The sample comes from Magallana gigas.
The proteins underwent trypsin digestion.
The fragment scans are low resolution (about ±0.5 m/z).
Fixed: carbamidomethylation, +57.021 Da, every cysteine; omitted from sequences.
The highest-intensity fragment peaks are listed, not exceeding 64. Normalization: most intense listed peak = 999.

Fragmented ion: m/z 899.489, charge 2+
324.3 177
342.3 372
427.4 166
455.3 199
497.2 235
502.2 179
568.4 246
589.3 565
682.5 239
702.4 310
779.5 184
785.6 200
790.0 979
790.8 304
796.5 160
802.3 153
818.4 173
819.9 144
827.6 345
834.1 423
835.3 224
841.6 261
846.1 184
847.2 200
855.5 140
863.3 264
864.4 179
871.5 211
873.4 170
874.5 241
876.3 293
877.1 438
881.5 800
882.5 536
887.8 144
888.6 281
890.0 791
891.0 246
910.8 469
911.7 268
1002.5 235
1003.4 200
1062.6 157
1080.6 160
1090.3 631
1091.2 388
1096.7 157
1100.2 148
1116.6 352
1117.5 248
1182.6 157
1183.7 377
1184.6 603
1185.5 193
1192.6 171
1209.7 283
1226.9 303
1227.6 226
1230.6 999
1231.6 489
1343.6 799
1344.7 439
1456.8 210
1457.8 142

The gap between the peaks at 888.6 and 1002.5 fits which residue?
Between the peaks lies a gap of 113.9, matching asparagine (N), for which the residue mass is 114.0.

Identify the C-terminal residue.
Lysine (K)

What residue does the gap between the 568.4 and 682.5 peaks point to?
A gap of 114.1 fits asparagine (N), residue mass 114.0.

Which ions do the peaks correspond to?
- 502.2: y5
- 589.3: y6 +S
- 702.4: y7 +I
- 888.6: y8 +W
- 1002.5: y9 +N
- 1116.6: y10 +N
- 1230.6: y11 +N
- 1343.6: y12 +L
- 1456.8: y13 +I
- 785.6: y14^2 +L
- 834.1: y15^2 +P
- 342.3: b3 +MPL
- 455.3: b4 +I
- 568.4: b5 +L
- 682.5: b6 +N
- 796.5: b7 +N
- 1096.7: b9 +NW
- 1209.7: b10 +I
- 871.5: y8-17
- 779.5: b7-17
- 1192.6: b10-17
- 890.0: p-18^2
- 1117.5: y10 isotope
- 1231.6: y11 isotope
- 1344.7: y12 isotope
- 1457.8: y13 isotope

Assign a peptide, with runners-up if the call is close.
MPLILNNNWISGNLAK (confidence 99%)

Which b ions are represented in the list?
b3, b4, b5, b6, b7, b9 and b10.